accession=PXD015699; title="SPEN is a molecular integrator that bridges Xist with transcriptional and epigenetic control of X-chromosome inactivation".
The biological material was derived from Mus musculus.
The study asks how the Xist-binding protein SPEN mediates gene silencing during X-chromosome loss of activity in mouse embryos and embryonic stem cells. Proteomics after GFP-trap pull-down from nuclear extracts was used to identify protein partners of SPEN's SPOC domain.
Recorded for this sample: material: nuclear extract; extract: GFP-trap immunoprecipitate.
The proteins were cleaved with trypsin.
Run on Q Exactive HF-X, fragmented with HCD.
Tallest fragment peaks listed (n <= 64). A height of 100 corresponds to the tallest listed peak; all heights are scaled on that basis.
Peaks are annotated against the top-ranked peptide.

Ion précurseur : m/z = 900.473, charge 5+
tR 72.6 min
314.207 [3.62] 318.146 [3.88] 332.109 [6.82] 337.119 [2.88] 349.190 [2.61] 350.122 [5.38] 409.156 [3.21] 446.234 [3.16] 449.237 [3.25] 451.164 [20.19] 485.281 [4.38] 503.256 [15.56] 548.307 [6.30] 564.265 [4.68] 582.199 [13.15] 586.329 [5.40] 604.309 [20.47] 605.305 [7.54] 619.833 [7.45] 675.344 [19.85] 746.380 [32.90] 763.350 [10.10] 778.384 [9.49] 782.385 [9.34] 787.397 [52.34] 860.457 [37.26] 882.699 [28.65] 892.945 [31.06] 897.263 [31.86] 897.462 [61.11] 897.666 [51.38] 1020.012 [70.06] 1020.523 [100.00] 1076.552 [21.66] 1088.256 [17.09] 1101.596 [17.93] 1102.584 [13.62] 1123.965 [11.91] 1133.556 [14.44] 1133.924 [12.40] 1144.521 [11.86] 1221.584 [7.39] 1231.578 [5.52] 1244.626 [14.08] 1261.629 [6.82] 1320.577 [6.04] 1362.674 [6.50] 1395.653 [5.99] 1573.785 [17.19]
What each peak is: y7 (860.457); y9 (1101.596); y10^2 (619.833); y28^3 (1123.965); b3 (350.122); b21^2 (1133.556); b3-18 (332.109)
Proposed peptide: MSMAEVASHGKPLLSAEREQLRLELQQLNHQISQQTQLR, uncertain, 60%